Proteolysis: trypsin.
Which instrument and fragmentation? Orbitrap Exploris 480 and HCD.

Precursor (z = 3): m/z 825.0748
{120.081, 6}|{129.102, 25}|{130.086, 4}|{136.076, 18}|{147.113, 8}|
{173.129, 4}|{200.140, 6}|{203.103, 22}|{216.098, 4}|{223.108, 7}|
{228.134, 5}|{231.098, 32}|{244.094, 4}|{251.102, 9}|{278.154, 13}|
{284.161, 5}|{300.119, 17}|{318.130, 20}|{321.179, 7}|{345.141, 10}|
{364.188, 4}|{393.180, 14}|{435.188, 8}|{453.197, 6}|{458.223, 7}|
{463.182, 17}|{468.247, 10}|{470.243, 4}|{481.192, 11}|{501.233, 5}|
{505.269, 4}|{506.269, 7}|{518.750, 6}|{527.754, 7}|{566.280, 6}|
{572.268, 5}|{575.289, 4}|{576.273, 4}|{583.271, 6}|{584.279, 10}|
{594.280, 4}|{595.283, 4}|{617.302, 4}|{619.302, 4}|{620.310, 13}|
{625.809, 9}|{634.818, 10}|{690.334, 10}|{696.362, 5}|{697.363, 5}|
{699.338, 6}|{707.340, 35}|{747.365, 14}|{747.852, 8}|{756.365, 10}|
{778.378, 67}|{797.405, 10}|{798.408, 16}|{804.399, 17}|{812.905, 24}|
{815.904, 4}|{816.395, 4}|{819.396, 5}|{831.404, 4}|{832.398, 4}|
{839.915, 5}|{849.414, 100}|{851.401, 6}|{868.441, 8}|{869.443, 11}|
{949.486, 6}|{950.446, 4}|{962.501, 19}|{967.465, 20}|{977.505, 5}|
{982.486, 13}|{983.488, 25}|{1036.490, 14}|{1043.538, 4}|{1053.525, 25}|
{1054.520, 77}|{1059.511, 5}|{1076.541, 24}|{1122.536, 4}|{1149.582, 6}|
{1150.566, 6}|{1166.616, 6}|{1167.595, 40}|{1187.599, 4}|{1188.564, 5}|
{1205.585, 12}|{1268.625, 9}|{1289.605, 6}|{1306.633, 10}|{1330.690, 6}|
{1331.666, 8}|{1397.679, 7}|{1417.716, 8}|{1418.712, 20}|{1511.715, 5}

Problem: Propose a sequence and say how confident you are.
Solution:
1. KAGTFNQGYSLTENLAASNLDMK - firm

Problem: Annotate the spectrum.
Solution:
| m/z | ion |
|---|---|
| 120.081 | b3-H2O++ |
| 129.102 | y1-H2O |
| 130.086 | y1-NH3 |
| 136.076 | imm. Y |
| 147.113 | y1 |
| 200.140 | b2 |
| 216.098 | internal EN-CO |
| 223.108 | internal YS-CO |
| 228.134 | internal NL |
| 244.094 | internal EN |
| 251.102 | internal YS |
| 278.154 | y2 |
| 345.141 | internal TEN |
| 364.188 | internal YSL |
| 393.180 | y3 |
| 458.223 | internal LTEN |
| 506.269 | y4 |
| 518.750 | b10-H2O++ |
| 527.754 | b10++ |
| 575.289 | b11-H2O++ |
| 620.310 | y5 |
| 625.809 | b12-H2O++ |
| 634.818 | b12++ |
| 690.334 | b13-H2O++ |
| 699.338 | b13++ |
| 707.340 | y6 |
| 747.852 | b14-NH3++ |
| 756.365 | b14++ |
| 778.378 | y7 |
| 804.399 | b8 |
| 812.905 | b15++ |
| 819.396 | prec-NH3+++ |
| 831.404 | y8-H2O |
| 832.398 | y8-NH3 |
| 839.915 | b16-NH3++ |
| 849.414 | y8 |
| 950.446 | b9-NH3 |
| 962.501 | y9 |
| 967.465 | b9 |
| 1036.490 | b10-H2O |
| 1059.511 | y10-NH3 |
| 1076.541 | y10 |
| 1149.582 | b11-H2O |
| 1150.566 | b11-NH3 |
| 1167.595 | b11 |
| 1188.564 | y11-NH3 |
| 1205.585 | y11 |
| 1268.625 | b12 |
| 1289.605 | y12-NH3 |
| 1306.633 | y12 |
| 1397.679 | b13 |
| 1511.715 | b14 |
Probably co-isolated: TESYIANATLDFSSK, 2+, precursor 823.90. Ions: b2 231.098, b3 318.130, y3 321.179, y4 468.247, b4 481.192, y5 583.271, b5 594.280, y6 696.362, y7 797.405, y8 868.441, y9 982.486, y10 1053.525